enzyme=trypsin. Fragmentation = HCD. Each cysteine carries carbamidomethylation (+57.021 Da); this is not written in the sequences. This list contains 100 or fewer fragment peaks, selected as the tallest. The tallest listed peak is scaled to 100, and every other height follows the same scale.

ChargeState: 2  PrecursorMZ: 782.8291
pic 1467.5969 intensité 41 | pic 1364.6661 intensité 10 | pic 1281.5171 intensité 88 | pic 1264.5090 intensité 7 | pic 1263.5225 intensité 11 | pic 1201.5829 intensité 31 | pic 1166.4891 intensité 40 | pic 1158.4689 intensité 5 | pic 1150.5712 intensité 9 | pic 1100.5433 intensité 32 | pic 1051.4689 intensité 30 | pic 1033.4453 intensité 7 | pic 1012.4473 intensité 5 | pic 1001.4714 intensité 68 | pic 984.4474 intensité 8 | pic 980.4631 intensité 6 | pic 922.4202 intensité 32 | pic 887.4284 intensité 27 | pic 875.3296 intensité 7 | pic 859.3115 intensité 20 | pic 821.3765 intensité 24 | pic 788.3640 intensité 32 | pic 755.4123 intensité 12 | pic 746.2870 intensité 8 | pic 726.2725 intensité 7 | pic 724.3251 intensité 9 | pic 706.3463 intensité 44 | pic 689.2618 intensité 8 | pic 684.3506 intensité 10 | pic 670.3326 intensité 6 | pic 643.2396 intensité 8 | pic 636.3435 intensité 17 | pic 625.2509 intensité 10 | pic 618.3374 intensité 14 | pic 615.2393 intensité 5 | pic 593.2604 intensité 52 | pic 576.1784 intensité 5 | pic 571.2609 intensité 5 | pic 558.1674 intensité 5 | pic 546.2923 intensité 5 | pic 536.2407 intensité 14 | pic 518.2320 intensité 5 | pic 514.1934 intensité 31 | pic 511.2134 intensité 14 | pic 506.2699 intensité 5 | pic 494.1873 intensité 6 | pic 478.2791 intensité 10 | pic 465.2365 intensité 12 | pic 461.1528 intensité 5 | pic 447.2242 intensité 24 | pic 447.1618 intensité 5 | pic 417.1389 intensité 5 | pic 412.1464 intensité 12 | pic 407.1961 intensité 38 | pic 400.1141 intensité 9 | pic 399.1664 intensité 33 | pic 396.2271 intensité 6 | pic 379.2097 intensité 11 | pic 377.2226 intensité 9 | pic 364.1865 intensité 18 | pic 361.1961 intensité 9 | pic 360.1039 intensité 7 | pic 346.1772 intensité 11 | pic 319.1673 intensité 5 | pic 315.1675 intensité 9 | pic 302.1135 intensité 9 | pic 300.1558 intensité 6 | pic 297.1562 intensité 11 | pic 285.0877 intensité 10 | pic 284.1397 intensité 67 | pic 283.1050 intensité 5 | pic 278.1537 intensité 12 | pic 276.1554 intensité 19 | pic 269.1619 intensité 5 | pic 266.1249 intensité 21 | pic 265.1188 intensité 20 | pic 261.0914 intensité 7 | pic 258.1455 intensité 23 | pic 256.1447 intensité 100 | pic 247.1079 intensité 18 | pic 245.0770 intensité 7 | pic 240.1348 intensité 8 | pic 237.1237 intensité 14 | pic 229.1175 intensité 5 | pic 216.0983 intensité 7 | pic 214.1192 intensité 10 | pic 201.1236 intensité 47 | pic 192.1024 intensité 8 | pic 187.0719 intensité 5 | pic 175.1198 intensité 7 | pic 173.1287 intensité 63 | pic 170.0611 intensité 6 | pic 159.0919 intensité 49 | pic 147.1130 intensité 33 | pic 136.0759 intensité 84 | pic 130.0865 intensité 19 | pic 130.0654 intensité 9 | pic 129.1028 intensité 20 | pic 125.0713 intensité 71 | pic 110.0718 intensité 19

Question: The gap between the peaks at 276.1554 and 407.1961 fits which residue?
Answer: The step is 131.0407; methionine (M) has residue mass 131.0405 and matches it.

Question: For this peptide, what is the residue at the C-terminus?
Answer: K, that is, lysine.

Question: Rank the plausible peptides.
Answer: PWDDETDLGEMEK (almost certain)

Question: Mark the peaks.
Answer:
mz,ion
129.1028,y1-18
130.0865,y1-17
147.1130,y1
159.0919,W immonium
187.0719,int(GE)
201.1236,int(DL-28)
229.1175,int(DL)
245.0770,int(DE)
256.1447,a2
258.1455,y2-18
261.0914,int(EM)
276.1554,y2
284.1397,b2
300.1558,int(LGE)
302.1135,int(WD)
360.1039,int(DDE)
399.1664,b3
407.1961,y3
417.1389,int(WDD)
461.1528,int(DDET)
514.1934,b4
518.2320,y4-18
536.2407,y4
593.2604,y5
615.2393,a5
643.2396,b5
706.3463,y6
726.2725,b6-18
821.3765,y7
859.3115,b7
922.4202,y8
1033.4453,y9-18
1051.4689,y9
1158.4689,b10
1166.4891,y10
1281.5171,y11
1467.5969,y12

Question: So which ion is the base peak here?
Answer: For m/z 256.1447, the assignment is a2: the first 2 residues (PW), charge 1+, minus CO.

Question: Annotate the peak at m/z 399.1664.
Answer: The m/z 399.1664 peak is b3, meaning the first 3 residues (PWD), charge 1+.